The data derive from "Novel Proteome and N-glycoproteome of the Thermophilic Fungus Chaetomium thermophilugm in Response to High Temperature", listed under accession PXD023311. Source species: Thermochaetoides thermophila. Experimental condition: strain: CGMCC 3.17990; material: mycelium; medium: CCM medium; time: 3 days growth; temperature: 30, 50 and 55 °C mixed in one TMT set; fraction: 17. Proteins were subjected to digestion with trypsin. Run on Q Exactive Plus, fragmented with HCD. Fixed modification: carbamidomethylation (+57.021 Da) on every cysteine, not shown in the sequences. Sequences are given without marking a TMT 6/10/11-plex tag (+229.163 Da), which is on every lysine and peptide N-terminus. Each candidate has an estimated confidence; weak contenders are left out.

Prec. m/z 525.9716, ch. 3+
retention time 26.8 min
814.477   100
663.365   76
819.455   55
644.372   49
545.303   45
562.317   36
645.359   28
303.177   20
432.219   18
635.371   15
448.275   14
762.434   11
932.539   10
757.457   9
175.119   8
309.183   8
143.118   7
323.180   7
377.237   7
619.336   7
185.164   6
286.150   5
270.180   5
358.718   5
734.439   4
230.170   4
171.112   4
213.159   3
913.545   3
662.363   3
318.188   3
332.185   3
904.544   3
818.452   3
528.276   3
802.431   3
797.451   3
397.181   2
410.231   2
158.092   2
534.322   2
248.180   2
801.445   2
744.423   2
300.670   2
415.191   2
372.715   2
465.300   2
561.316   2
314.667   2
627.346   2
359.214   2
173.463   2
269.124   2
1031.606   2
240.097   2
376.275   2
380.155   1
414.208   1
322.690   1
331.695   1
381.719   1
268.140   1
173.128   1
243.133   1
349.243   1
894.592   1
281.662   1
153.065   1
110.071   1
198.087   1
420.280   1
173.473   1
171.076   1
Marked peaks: y1 +R (175.119); y2 +Q (303.177); y3 +E (432.219); y4 +I (545.303); y5 +V (644.372); y5(2+) (322.690); y6 +I (757.457); y7 +G (814.477); y8 +V (913.545); b1 +F (377.237); b2 +A (448.275); b3 +N (562.317); b4 +T (663.365); b5 +V (762.434); b6 +G (819.455); b7 +I (932.539); b8 +V (1031.606); y1-NH3 (158.092); y2-NH3 (286.150); y3-H2O (414.208); y3-NH3 (415.191); y4-NH3 (528.276); y5-NH3 (627.346); y7-NH3 (797.451); b4-H2O (645.359); b5-H2O (744.423); b6-H2O (801.445); b6-NH3 (802.431); a1 (349.243); a2 (420.280); a3 (534.322); a4 (635.371); a5 (734.439); a7 (904.544); internal GI-CO (143.118); internal GI (171.112); internal IV-CO (185.164); internal IV (213.159); internal IE (243.133); internal VGI (270.180); cleaved tag (230.170)
Candidate sequences:
1. FANTVGIVIEQR: near certain
Modifications: only the fixed ones
Formula: C68[13C]4H119N18[15N]O20
Calculated mass: 1574.8983 Da
Precursor error: -3.4 ppm
Explained intensity: 88%
Bond coverage: 11 of 11
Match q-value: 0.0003
Protein's organism: Chaetomium thermophilum
Precursor neutral mass: 1574.893 Da